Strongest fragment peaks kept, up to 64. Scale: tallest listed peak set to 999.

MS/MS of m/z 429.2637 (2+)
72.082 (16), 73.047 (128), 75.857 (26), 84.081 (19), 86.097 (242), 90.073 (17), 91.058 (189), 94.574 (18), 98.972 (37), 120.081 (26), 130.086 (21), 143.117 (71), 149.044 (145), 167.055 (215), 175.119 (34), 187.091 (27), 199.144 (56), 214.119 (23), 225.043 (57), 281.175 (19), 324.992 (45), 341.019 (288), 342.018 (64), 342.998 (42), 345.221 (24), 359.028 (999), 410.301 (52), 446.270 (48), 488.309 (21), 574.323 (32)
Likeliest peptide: GLIQTIGR
Estimated confidence: very high, 99%
Runners-up: n/a
PTMs: none
Elemental formula: C37H68N12O11
Mass error: -0.2 ppm
Bonds covered: 4 of 7
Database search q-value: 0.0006
From protein: UvrABC system protein B (uvrB, Q54986)
Protein positions: 538-545
Organism: Streptococcus pneumoniae
Assignments: [(86.097, "imm(L/I)"), (143.117, "a2"), (175.119, "y1"), (345.221, "y3"), (446.270, "y4"), (574.323, "y5")]

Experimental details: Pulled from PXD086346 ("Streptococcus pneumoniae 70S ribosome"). Sample: Streptococcus pneumoniae TIGR4. Sample conditions: strain: TIGR4; material: purified 70S ribosome; extract: in-gel trypsin digest, three gel slices. Protease used: trypsin. The data come from Q Exactive HF.